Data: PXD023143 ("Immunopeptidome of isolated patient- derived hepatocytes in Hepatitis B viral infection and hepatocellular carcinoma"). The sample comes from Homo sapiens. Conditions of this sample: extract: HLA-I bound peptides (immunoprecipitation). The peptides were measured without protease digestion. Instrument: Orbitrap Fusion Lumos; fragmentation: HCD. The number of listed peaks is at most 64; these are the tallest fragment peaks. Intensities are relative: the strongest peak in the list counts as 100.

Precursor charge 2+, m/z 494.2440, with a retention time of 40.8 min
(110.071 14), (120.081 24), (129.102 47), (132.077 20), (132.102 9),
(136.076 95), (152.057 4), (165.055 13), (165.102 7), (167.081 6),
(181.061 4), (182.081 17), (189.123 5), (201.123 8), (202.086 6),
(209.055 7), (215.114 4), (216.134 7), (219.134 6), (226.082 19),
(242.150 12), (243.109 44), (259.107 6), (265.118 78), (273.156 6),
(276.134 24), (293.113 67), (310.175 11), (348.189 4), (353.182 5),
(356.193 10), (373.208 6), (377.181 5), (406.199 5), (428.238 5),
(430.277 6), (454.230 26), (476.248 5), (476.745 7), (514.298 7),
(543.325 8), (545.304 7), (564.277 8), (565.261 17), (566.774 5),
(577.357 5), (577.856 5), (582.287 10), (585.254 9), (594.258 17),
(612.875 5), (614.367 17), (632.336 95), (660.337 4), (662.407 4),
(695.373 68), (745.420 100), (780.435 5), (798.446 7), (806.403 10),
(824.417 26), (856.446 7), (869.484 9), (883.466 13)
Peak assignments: {"y1+": 182.081, "y2+": 310.175, "y4+": 454.230, "y5+": 582.287, "y6+": 695.373, "y6++": 348.189, "y7+": 824.417, "b2+": 293.113, "b3+": 406.199, "b7+": 806.403, "y5-H2O+": 564.277, "y5-NH3+": 565.261, "a2+": 265.118, "int. GSK": 273.156, "imm. Y": 136.076}
Candidate peptides:
1) YELQGSKY 99%
Mods: none | Precursor mass error: +2.6 ppm | Intensity explained: 40% | Bond coverage: 6 of 7 | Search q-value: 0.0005 | From protein: Complement factor H-related protein 4 (CFHR4, Q92496) | Organism: Homo sapiens | Order taken from the database: G5-S6